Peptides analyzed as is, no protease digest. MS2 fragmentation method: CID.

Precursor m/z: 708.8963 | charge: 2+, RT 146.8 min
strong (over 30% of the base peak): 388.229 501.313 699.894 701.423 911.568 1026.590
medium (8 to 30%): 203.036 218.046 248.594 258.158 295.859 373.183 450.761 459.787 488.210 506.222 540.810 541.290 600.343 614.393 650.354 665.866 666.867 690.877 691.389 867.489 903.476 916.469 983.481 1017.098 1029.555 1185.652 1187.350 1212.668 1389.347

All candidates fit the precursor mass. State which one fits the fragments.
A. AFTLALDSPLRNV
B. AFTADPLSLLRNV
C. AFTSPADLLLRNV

Candidate B, AFTADPLSLLRNV.

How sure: 0.99
Peak labels: y3 (388.229), y4 (501.313), y5 (614.393), y6 (701.423), y8 (911.568), y9 (1026.590), b5 (506.222), b9 (916.469), b10 (1029.555), b11 (1185.652), b12²⁺ (650.354), y10-NH3²⁺ (540.810), b4-H2O (373.183), b5-H2O (488.210), precursor-H2O²⁺ (699.894)